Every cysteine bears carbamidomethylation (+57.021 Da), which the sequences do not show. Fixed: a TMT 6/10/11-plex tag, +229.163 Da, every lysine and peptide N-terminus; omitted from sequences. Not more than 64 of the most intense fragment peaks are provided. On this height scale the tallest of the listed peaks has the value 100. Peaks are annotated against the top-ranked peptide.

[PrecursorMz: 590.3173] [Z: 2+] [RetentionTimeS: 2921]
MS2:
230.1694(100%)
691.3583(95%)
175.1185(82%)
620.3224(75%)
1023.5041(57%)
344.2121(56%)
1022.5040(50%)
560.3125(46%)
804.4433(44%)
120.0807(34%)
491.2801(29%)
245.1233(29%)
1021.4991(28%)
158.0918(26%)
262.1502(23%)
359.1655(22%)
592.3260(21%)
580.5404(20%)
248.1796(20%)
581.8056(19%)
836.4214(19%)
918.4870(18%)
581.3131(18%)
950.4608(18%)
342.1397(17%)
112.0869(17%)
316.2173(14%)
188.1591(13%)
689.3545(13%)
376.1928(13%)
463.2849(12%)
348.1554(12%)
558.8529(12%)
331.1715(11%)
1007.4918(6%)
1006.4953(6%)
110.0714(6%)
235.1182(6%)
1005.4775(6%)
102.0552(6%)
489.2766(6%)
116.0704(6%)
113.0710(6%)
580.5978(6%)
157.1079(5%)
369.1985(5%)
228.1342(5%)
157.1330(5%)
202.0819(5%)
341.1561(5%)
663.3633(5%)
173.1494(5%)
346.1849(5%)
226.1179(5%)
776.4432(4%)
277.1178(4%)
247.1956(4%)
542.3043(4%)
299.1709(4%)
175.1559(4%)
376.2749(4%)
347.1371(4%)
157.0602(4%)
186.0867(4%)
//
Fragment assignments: 175.1185 -> y1 +R, 262.1502 -> y2 +S, 376.1928 -> y3 +N, 489.2766 -> y4 +L, 560.3125 -> y5 +A, 689.3545 -> y6 +E, 836.4214 -> y7 +F, 344.2121 -> b1 +N, 491.2801 -> b2 +F, 620.3224 -> b3 +E, 691.3583 -> b4 +A, 804.4433 -> b5 +L, 918.4870 -> b6 +N, 157.1079 -> y1-H2O, 158.0918 -> y1-NH3, 245.1233 -> y2-NH3, 359.1655 -> y3-NH3, 542.3043 -> y5-H2O, 316.2173 -> a1, 463.2849 -> a2, 592.3260 -> a3, 663.3633 -> a4, 776.4432 -> a5, 581.3131 -> prec-H2O²⁺, 581.8056 -> prec-NH3²⁺, 202.0819 -> internal NS, 228.1342 -> internal LN, 277.1178 -> internal FE, 299.1709 -> internal ALN, 348.1554 -> internal FEA, 102.0552 -> imm(E), 112.0869 -> imm(R-NH3), 120.0807 -> imm(F), 230.1694 -> tag ion
Match: NFEALNSR
Match probability: 0.99
Other possibilities: none in contention
PTMs: only the fixed ones
Formula: C48[13C]4H83N14[15N]O16
Calculated monoisotopic mass: 1178.6247 Da
Precursor error: -3.9 ppm
Bonds covered: 7 of 7
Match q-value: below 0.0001
Species: Mus musculus
Neutral mass: 1178.620 Da
Order not fixed by the main ion series: none

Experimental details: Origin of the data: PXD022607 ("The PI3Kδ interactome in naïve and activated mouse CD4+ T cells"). Source species: Mus musculus. Sample conditions: material: CD4+ T cell blasts; extract: streptavidin affinity purification; mixed: p110δ-AviTag vs control pull-down, unstimulated vs TCR-stimulated. Cleaved with trypsin. Note that the data were acquired on Q Exactive Plus with HCD fragmentation.